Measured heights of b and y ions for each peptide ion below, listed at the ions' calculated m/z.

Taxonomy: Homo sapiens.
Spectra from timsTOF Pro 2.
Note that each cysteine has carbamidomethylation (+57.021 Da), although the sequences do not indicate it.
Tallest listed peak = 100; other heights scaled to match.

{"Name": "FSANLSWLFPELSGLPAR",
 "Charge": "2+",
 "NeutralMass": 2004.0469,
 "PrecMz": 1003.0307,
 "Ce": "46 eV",
 "peak_mz": [343.209, 420.188, 456.293, 533.272, 600.346, 713.430, 806.383, 842.473, 919.467, 939.526, 1066.536, 1086.594, 1199.678, 1472.790],
 "h": [45, 68, 25, 43, 100, 31, 53, 32, 20, 55, 43, 14, 52, 49],
 "annotation": ["y3", "b4", "y4", "b5", "y6", "y7", "b7", "y8", "b8", "y9", "b9", "y10", "y11", "y13"]}

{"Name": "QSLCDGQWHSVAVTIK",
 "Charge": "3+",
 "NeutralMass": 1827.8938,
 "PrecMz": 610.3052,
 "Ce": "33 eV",
 "peak_mz": [361.245, 460.313, 520.798, 531.350, 613.338, 630.419, 661.261, 670.852, 717.451, 734.836, 750.867, 789.320, 807.409, 850.925, 854.509, 1040.589, 1168.647],
 "h": [31, 59, 71, 60, 49, 100, 47, 76, 38, 49, 55, 24, 5, 39, 27, 23, 28],
 "annotation": ["y3", "y4", "y9^2+", "y5", "y11^2+", "y6", "b6", "y12^2+", "y7", "b13^2+", "y13^2+", "b7", "y14^2+", "y15^2+", "y8", "y9", "y10"]}

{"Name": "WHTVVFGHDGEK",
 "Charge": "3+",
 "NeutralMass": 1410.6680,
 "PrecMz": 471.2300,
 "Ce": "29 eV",
 "peak_mz": [324.146, 333.177, 395.180, 425.193, 448.204, 524.262, 585.263, 642.284, 789.353, 827.420, 888.421, 987.489, 1088.537],
 "h": [37, 83, 60, 100, 30, 21, 43, 25, 53, 31, 29, 45, 29],
 "annotation": ["b2", "y3", "y7^2+", "b3", "y4", "b4", "y5", "y6", "y7", "b7", "y8", "y9", "y10"]}

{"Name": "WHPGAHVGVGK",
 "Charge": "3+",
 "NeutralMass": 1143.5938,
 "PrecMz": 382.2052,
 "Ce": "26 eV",
 "peak_mz": [204.134, 303.203, 324.146, 360.224, 411.235, 459.293, 478.220, 549.257, 596.352, 667.389, 686.316, 724.410, 821.463],
 "h": [66, 49, 61, 66, 100, 82, 70, 43, 79, 41, 38, 99, 62],
 "annotation": ["y2", "y3", "b2", "y4", "y9^2+", "y5", "b4", "b5", "y6", "y7", "b6", "y8", "y9"]}

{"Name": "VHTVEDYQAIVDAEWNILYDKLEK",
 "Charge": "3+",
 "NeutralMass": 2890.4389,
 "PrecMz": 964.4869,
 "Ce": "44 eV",
 "peak_mz": [276.155, 338.182, 437.251, 486.725, 511.300, 522.243, 566.293, 578.785, 632.361, 661.361, 681.320, 721.352, 761.401, 795.425, 818.914, 844.384, 868.449, 908.509, 935.934, 972.442, 1021.593, 1024.539, 1043.479, 1106.070, 1135.636, 1156.563, 1163.584, 1228.105, 1277.639, 1321.715, 1328.163, 1441.696],
 "h": [54, 49, 86, 60, 50, 100, 53, 64, 51, 45, 47, 93, 59, 39, 67, 42, 64, 49, 30, 49, 24, 6, 30, 30, 49, 57, 73, 36, 59, 46, 31, 26],
 "annotation": ["y2", "b3", "b4", "b8^2+", "y8^2+", "b9^2+", "b5", "b10^2+", "y5", "y10^2+", "b6", "b13^2+", "y12^2+", "y6", "y13^2+", "b7", "y14^2+", "y7", "b16^2+", "b8", "y8", "y17^2+", "b9", "y18^2+", "y9", "b10", "y19^2+", "y20^2+", "y21^2+", "y10", "y22^2+", "b13"]}

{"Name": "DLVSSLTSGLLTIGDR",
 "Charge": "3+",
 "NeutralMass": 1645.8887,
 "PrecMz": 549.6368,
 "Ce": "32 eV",
 "peak_mz": [328.187, 347.167, 415.219, 460.251, 466.264, 502.251, 561.299, 674.383, 716.383, 787.467, 844.489, 860.436, 931.521, 973.520, 1032.568],
 "h": [41, 86, 48, 50, 72, 37, 77, 39, 29, 39, 100, 31, 31, 20, 54],
 "annotation": ["b3", "y3", "b4", "y4", "y9^2+", "b5", "y5", "y6", "b7", "y7", "y8", "b9", "y9", "b10", "y10"]}

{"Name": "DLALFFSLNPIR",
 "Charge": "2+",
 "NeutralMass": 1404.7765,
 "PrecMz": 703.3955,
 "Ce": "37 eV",
 "peak_mz": [300.155, 413.239, 499.299, 612.383, 699.415, 846.483, 993.552, 1106.636],
 "h": [73, 40, 60, 34, 40, 43, 100, 37],
 "annotation": ["b3", "b4", "y4", "y5", "y6", "y7", "y8", "y9"]}

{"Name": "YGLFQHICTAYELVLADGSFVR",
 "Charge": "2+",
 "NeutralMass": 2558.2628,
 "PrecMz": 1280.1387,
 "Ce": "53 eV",
 "peak_mz": [221.092, 421.256, 565.309, 609.303, 680.336, 751.373, 864.457, 1019.477, 1191.562],
 "h": [11, 44, 72, 72, 100, 66, 24, 52, 54],
 "annotation": ["b2", "y3", "y5", "b5", "y6", "y7", "y8", "b8", "b10"]}

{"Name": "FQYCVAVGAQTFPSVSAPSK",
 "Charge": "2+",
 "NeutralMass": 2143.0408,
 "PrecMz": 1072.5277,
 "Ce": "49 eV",
 "peak_mz": [276.134, 331.198, 402.235, 489.267, 599.228, 675.367, 698.297, 769.334, 772.420, 868.402, 919.488, 925.424, 996.461, 1020.536, 1124.519, 1148.595, 1219.632, 1225.567, 1276.653, 1372.635, 1375.722, 1446.759],
 "h": [30, 100, 44, 41, 46, 30, 49, 45, 80, 58, 34, 70, 41, 70, 21, 32, 57, 60, 36, 20, 30, 31],
 "annotation": ["b2", "y3", "y4", "y5", "b4", "y7", "b5", "b6", "y8", "b7", "y9", "b8", "b9", "y10", "b10", "y11", "y12", "b11", "y13", "b12", "y14", "y15"]}